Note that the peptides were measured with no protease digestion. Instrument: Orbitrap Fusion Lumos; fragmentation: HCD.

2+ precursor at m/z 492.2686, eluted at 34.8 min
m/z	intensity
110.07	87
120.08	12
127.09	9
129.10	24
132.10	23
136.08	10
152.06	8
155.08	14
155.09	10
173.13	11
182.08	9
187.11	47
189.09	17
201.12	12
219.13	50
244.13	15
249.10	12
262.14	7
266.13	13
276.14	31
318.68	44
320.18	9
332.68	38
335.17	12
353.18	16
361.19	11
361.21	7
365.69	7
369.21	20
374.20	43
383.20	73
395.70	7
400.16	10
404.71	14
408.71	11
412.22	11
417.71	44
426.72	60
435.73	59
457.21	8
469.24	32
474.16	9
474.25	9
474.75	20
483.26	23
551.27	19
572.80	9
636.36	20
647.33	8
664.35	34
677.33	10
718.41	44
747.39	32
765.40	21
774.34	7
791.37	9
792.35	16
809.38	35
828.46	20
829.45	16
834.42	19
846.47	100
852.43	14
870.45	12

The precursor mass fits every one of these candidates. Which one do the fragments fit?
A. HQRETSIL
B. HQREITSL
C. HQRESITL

Option: B; peptide: HQREITSL.

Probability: 99%
Assigned peaks:
| m/z | ion |
|---|---|
| 110.07 | H immonium |
| 132.10 | y_1 |
| 189.09 | internal TS |
| 201.12 | y_2-H2O |
| 219.13 | y_2 |
| 249.10 | b_2-NH3 |
| 266.13 | b_2 |
| 276.14 | b_4++ |
| 320.18 | y_3 |
| 332.68 | b_5++ |
| 374.20 | b_6-H2O++ |
| 383.20 | b_6++ |
| 417.71 | b_7-H2O++ |
| 426.72 | b_7++ |
| 483.26 | prec-H2O++ |
| 551.27 | b_4 |
| 636.36 | a_5 |
| 647.33 | b_5-NH3 |
| 664.35 | b_5 |
| 718.41 | y_6 |
| 747.39 | b_6-H2O |
| 765.40 | b_6 |
| 828.46 | y_7-H2O |
| 829.45 | y_7-NH3 |
| 834.42 | b_7-H2O |
| 846.47 | y_7 |
| 852.43 | b_7 |